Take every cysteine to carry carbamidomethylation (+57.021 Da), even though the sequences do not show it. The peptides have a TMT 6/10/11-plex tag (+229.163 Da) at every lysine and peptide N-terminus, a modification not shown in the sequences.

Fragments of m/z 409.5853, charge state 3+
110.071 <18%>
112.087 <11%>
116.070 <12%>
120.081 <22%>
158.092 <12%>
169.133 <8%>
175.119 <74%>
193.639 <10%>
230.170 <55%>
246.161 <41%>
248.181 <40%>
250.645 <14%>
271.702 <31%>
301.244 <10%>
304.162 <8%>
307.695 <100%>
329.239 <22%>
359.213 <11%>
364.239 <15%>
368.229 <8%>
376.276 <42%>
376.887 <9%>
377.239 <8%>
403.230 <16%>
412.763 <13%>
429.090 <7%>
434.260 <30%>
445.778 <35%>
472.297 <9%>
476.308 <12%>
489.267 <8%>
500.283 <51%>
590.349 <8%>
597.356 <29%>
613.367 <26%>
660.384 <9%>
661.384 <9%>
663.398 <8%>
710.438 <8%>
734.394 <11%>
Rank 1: RLDLPVER
Confidence in the match: 0.99
Chemical formula: C51[13C]4H96N15[15N]O15; Calculated mass: 1225.7346 Da; Error: -0.4 ppm; Matched intensity: 51%; Cleavages seen: 6 of 7; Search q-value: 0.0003; Taxon: Rattus norvegicus
Marked peaks:
175.12  y1
304.16  y2
403.23  y3
500.28  y4
250.65  y4^2+
613.37  y5
193.64  b1^2+
307.70  b3^2+
364.24  b4^2+
412.76  b5^2+
158.09  y1-NH3
597.36  b3-NH3
710.44  b4-NH3
112.09  imm. R-NH3
230.17  intact tag

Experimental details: Sample organism: Rattus norvegicus. Conditions of this sample: strain: INS-1E; material: cell lysate; medium: Krebs-Ringer bicarbonate HEPES buffer; multiplexed conditions: high glucose 16.7 mM and low glucose 2.5 mM at 5, 30 and 60 min. The proteins had been digested by trypsin. The instrument in this experiment was LTQ Orbitrap Elite.